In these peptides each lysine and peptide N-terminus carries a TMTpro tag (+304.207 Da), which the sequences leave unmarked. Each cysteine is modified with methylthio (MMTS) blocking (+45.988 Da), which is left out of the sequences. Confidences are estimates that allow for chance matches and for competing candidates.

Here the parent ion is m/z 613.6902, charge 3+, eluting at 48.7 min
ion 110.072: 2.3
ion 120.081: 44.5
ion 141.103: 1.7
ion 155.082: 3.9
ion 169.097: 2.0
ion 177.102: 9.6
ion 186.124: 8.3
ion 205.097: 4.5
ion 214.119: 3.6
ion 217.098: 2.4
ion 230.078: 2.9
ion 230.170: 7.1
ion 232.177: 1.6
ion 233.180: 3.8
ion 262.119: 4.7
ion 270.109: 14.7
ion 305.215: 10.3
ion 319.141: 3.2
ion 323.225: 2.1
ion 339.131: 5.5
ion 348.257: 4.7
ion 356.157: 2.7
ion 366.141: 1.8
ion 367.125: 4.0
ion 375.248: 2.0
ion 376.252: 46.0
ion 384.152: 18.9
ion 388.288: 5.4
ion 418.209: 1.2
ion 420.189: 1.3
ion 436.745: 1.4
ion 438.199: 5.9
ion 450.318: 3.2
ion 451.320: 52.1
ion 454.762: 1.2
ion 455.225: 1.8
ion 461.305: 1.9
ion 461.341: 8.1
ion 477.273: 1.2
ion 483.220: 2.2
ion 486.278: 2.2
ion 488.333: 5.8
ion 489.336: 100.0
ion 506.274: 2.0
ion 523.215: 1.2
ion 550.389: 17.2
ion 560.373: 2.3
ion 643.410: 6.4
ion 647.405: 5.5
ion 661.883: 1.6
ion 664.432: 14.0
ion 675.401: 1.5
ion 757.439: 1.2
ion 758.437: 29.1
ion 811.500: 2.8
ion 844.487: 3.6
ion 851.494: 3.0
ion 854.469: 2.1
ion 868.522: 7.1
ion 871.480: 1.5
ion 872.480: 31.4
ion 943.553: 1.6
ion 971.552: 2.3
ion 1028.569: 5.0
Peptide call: ALPGDNVGFNVK (99%)
Modifications: only the fixed ones
Theoretical neutral mass: 1838.0547 Da
Mass error: -3.2 ppm
Explained intensity: 85%
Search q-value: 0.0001
Cleavage: one end was not made by the enzyme
Order not fixed by the main ion series: P3-G4
Marked peaks: {"451.320": "y1", "550.389": "y2", "664.432": "y3", "811.500": "y4", "868.522": "y5", "376.252": "b1", "489.336": "b2", "643.410": "b4", "758.437": "b5", "872.480": "b6", "971.552": "b7", "1028.569": "b8", "647.405": "y3-NH3", "851.494": "y5-NH3", "854.469": "b6-H2O", "348.257": "a1", "461.341": "a2", "844.487": "a6", "943.553": "a7", "155.082": "internal PG", "177.102": "internal GF-CO", "186.124": "internal NV-CO", "205.097": "internal GF", "214.119": "internal NV", "230.078": "internal DN", "262.119": "internal FN", "270.109": "internal PGD", "319.141": "internal GFN", "384.152": "internal PGDN", "418.209": "internal NVGF", "483.220": "internal PGDNV", "120.081": "imm(F)", "305.215": "tag ion"}

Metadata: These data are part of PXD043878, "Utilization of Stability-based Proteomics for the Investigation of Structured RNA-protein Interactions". Sample organism: Homo sapiens. LNCaP nuclear lysates treated with RNA ligands; SPROX, TPP or triple helix pulldown; iFASP digestion, TMT 16-plex labelling, offline C18 cleanup; LC-MS/MS on Orbitrap Exploris 480. Conditions of this sample: strain: LNCaP; material: nuclear lysate. The protease used was trypsin. The instrument in this experiment was Orbitrap Exploris 480; ions were fragmented by HCD.